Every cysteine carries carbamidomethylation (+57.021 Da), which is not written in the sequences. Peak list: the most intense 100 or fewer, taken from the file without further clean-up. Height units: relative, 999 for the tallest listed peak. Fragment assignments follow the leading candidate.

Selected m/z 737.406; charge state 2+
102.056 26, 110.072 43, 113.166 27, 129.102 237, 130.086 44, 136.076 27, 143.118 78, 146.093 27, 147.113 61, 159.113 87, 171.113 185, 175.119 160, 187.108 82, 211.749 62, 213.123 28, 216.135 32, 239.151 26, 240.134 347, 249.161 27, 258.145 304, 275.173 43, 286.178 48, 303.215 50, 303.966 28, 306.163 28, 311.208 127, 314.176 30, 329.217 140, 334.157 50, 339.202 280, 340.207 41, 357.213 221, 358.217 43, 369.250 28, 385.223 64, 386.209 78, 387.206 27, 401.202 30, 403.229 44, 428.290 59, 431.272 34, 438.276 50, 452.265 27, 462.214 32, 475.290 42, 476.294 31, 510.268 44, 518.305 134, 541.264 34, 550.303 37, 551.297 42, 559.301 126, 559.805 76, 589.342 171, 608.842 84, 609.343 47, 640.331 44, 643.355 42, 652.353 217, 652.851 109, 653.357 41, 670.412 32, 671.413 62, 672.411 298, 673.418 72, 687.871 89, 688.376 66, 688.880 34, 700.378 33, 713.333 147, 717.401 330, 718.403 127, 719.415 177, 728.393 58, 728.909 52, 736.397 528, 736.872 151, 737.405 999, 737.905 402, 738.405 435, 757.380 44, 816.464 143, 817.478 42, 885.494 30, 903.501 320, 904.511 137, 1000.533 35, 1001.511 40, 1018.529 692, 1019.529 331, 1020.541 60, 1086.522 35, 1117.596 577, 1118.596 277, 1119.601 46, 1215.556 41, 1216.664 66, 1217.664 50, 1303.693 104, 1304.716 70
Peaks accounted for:
175.12 → y1 +R
303.22 → y2 +K
431.27 → y3 +Q
518.31 → y4 +S
589.34 → y5 +A
717.40 → y6 +Q
816.46 → y7 +V
903.50 → y8 +S
1018.53 → y9 +D
1117.60 → y10 +V
559.30 → y10^2
1216.66 → y11 +V
608.84 → y11^2
1303.69 → y12 +S
652.35 → y12^2
687.87 → y13^2 +A
171.11 → b2 +VA
258.15 → b3 +S
357.21 → b4 +V
700.38 → y6-NH3
885.49 → y8-H2O
1001.51 → y9-NH3
240.13 → b3-H2O
339.20 → b4-H2O
438.28 → b5-H2O
640.33 → b7-H2O
143.12 → a2
329.22 → a4
737.41 → prec^2
159.11 → internal SV-CO
187.11 → internal SV
286.18 → internal SVV
401.20 → internal SVVD
340.21 → b4-H2O+i
358.22 → b4+i
559.81 → y10^2+i
609.34 → y11^2+i
652.85 → y12^2+i
653.36 → y12^2+2i
688.38 → y13^2+i
688.88 → y13^2+2i
718.40 → y6+i
737.91 → prec^2+i
738.41 → prec^2+2i
904.51 → y8+i
1019.53 → y9+i
1020.54 → y9+2i
1118.60 → y10+i
1119.60 → y10+2i
1217.66 → y11+i
Match: VASVVDSVQASQKR (prob. 0.99)
Formula: C61H108N20O22 | Calculated mass: 1472.7947 Da | Backbone bonds with an ion: 13 of 13 | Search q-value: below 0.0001

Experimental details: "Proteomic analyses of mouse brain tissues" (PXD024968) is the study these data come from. The sample is from Mus musculus. enzyme=trypsin. The measurements used Q Exactive HF as the mass spectrometer and HCD for fragmentation.